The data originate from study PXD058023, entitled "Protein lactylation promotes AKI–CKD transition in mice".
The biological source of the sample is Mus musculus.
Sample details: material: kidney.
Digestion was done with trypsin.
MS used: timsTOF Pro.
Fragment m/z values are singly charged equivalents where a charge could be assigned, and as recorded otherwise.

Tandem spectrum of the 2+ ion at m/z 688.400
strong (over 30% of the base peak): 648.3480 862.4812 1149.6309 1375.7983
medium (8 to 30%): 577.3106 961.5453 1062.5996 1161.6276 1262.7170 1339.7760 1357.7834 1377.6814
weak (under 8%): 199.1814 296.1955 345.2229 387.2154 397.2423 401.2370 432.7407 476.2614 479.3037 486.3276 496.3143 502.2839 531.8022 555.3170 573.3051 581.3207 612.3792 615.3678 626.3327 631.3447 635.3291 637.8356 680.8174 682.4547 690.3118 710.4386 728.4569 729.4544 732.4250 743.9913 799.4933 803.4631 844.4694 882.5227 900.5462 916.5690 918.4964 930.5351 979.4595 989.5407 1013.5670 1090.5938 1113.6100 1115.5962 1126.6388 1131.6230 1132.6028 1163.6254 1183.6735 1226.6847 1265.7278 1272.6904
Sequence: ILSTVK[+86.0368]ATMLGR - highly likely, 90%
Explained intensity: 74%
Backbone bonds with an ion: 9 of 11
Protein's organism: Mus musculus
Order taken from the database: L10-R12
Assignments: 199.18 is a2, 296.20 is b3-H2O, 345.22 is y3, 397.24 is b4-H2O, 401.24 is LSTV internal, 476.26 is y4, 496.31 is b5-H2O, 502.28 is STVK[+86.0368] internal, 531.80 is y9++, 577.31 is y5, 648.35 is y6, 710.44 is b6-H2O, 728.46 is b6, 799.49 is b7, 844.47 is y7-H2O, 862.48 is y7, 882.52 is b8-H2O, 900.55 is b8, 961.55 is y8, 1013.57 is b9-H2O, 1062.60 is y9, 1126.64 is b10-H2O, 1131.62 is y10-H2O, 1132.60 is y10-NH3, 1149.63 is y10, 1183.67 is b11-H2O, 1262.72 is y11, 1375.80 is precursor